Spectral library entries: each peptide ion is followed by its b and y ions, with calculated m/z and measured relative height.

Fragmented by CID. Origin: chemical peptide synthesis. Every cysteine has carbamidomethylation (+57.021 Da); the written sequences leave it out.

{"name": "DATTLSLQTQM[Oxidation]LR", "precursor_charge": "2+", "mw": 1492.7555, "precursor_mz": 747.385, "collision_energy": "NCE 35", "peakList": [[288.119, 103, "b3"], [288.203, 103, "y2"], [389.167, 30, "b4"], [435.238, 297, "y3"], [453.247, 5, "y7^2"], [496.763, 7, "y8^2"], [502.251, 186, "b5"], [553.305, 146, "y9^2"], [563.297, 291, "y4"], [589.283, 110, "b6"], [603.829, 109, "y10^2"], [654.353, 154, "y11^2"], [664.345, 604, "y5"], [689.872, 15, "y12^2"], [702.367, 142, "b7"], [792.403, 642, "y6"], [830.425, 184, "b8"], [905.487, 322, "y7"], [931.473, 184, "b9"], [992.519, 999, "y8"], [1059.532, 129, "b10"], [1105.603, 163, "y9"], [1206.567, 186, "b11"], [1206.651, 186, "y10"], [1319.651, 229, "b12"]]}

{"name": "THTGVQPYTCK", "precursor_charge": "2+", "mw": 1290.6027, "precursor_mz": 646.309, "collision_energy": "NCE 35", "peakList": [[239.114, 423, "b2"], [307.143, 46, "y2"], [340.162, 123, "b3"], [397.183, 22, "b4"], [408.191, 77, "y3"], [448.221, 1, "y7^2"], [476.731, 1, "y8^2"], [493.241, 3, "b9^2"], [496.251, 155, "b5"], [527.255, 9, "y9^2"], [571.254, 20, "y4"], [595.785, 82, "y10^2"], [624.310, 309, "b6"], [668.307, 435, "y5"], [721.363, 4, "b7"], [796.366, 144, "y6"], [884.426, 57, "b8"], [895.434, 68, "y7"], [952.456, 522, "y8"], [985.474, 43, "b9"], [1053.503, 999, "y9"], [1145.504, 43, "b10"], [1190.562, 1, "y10"]]}

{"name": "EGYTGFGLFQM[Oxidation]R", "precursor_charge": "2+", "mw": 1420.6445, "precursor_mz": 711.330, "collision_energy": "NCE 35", "peakList": [[322.154, 112, "y2"], [350.135, 26, "b3"], [450.213, 331, "y3"], [451.182, 86, "b4"], [457.731, 9, "y7^2"], [486.242, 23, "y8^2"], [508.204, 52, "b5"], [536.766, 202, "y9^2"], [597.281, 771, "y4"], [618.298, 111, "y10^2"], [655.272, 134, "b6"], [767.387, 999, "y6"], [825.378, 114, "b8"], [914.455, 247, "y7"], [971.477, 473, "y8"], [972.446, 243, "b9"], [1072.524, 237, "y9"], [1100.505, 48, "b10"], [1235.588, 4, "y10"], [1247.540, 38, "b11"], [1292.609, 2, "y11"]]}

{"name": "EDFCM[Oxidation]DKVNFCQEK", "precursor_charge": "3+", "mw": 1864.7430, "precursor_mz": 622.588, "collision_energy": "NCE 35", "peakList": [[202.611, 1, "y3^2"], [245.077, 38, "b2"], [276.155, 48, "y2"], [282.626, 17, "y4^2"], [356.160, 152, "y5^2"], [392.145, 23, "b3"], [404.214, 119, "y3"], [413.182, 287, "y6^2"], [462.716, 372, "y7^2"], [471.670, 18, "b7^2"], [521.204, 75, "b8^2"], [526.763, 128, "y8^2"], [552.176, 16, "b4"], [564.245, 501, "y4"], [578.226, 75, "b9^2"], [584.277, 454, "y9^2"], [651.760, 59, "b10^2"], [657.794, 600, "y10^2"], [699.211, 14, "b5"], [711.313, 700, "y5"], [731.775, 42, "b11^2"], [737.810, 476, "y11^2"], [811.344, 387, "y12^2"], [814.238, 18, "b6"], [825.356, 999, "y6"], [860.326, 31, "b13^2"], [868.857, 45, "y13^2"], [924.424, 576, "y7"], [942.333, 16, "b7"], [1041.402, 16, "b8"], [1052.519, 3, "y8"], [1155.445, 5, "b9"], [1167.546, 1, "y9"], [1302.513, 2, "b10"]]}

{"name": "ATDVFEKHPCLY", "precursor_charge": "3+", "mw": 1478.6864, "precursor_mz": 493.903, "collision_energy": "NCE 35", "peakList": [[173.092, 44, "b2"], [182.081, 82, "y1"], [288.119, 9, "b3"], [295.165, 15, "y2"], [345.157, 1, "y5^2"], [387.187, 13, "b4"], [396.200, 4, "b7^2"], [409.205, 37, "y6^2"], [455.196, 4, "y3"], [464.730, 13, "b8^2"], [473.726, 45, "y7^2"], [513.256, 1, "b9^2"], [534.256, 4, "b5"], [547.260, 41, "y8^2"], [552.249, 30, "y4"], [593.271, 34, "b10^2"], [596.795, 47, "y9^2"], [649.814, 370, "b11^2"], [654.308, 999, "y10^2"], [663.298, 5, "b6"], [689.308, 5, "y5"], [704.832, 73, "y11^2"], [791.393, 1, "b7"], [817.403, 3, "y6"], [928.452, 1, "b8"], [946.445, 1, "y7"], [1025.505, 1, "b9"], [1093.514, 1, "y8"]]}

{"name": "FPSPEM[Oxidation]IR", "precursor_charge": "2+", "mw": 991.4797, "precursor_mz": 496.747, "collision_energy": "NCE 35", "peakList": [[175.119, 30, "y1"], [245.128, 203, "b2"], [282.644, 3, "y4^2"], [288.203, 32, "y2"], [331.171, 262, "y5^2"], [332.160, 205, "b3"], [374.687, 438, "y6^2"], [423.213, 999, "y7^2"], [435.238, 73, "y3"], [558.256, 13, "b5"], [564.281, 80, "y4"], [661.334, 641, "y5"], [705.291, 6, "b6"], [748.366, 644, "y6"], [818.375, 28, "b7"], [845.419, 116, "y7"]]}

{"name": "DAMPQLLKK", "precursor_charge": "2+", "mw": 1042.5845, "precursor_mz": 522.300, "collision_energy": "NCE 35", "peakList": [[187.071, 54, "b2"], [275.208, 35, "y2"], [315.221, 5, "y5^2"], [318.112, 54, "b3"], [363.747, 171, "y6^2"], [388.292, 28, "y3"], [415.165, 3, "b4"], [429.267, 248, "y7^2"], [449.247, 74, "b8^2"], [464.786, 252, "y8^2"], [501.376, 32, "y4"], [543.223, 4, "b5"], [629.434, 17, "y5"], [656.307, 32, "b6"], [726.487, 999, "y6"], [769.391, 82, "b7"], [857.528, 63, "y7"], [897.486, 22, "b8"]]}